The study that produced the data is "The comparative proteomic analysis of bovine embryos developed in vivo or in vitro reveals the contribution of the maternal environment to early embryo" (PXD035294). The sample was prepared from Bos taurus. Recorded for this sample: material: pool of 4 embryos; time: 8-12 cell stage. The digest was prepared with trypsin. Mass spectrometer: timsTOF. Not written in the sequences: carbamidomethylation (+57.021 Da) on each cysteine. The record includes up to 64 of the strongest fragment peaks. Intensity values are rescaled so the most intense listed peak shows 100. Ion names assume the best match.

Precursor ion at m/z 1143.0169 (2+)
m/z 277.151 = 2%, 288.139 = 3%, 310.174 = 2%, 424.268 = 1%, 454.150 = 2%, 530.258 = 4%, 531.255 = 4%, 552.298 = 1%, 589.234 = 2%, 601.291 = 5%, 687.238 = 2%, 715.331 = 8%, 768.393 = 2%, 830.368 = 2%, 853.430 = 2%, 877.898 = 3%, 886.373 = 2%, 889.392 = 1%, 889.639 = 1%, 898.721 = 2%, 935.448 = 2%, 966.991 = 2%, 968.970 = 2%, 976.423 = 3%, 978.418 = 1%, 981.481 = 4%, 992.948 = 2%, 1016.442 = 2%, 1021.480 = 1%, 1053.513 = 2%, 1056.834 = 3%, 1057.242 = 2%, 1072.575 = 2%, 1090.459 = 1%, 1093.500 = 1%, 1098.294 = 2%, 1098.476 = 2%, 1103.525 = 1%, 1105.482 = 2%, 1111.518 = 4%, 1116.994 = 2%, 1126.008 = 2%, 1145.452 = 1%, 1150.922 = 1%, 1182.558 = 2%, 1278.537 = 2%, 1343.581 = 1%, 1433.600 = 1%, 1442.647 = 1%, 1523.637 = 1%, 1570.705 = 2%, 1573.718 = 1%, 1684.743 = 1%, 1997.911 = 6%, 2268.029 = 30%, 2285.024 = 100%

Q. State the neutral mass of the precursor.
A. M = (m/z − 1.00728) × 2 = 2284.019 Da.

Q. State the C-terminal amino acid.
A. Lysine (K)

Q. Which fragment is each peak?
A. {"288.139": "b(2)", "310.174": "y(2)", "530.258": "b(4)", "552.298": "y(4)", "601.291": "b(5)", "715.331": "b(6)", "853.430": "y(7)", "976.423": "b(8)", "981.481": "y(8)", "1570.705": "y(13)", "1684.743": "y(14)", "1997.911": "y(17)", "2285.024": "precursor"}

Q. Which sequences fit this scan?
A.
#1 TWELANNM(ox)QEAQSVDEIYK, probability 99%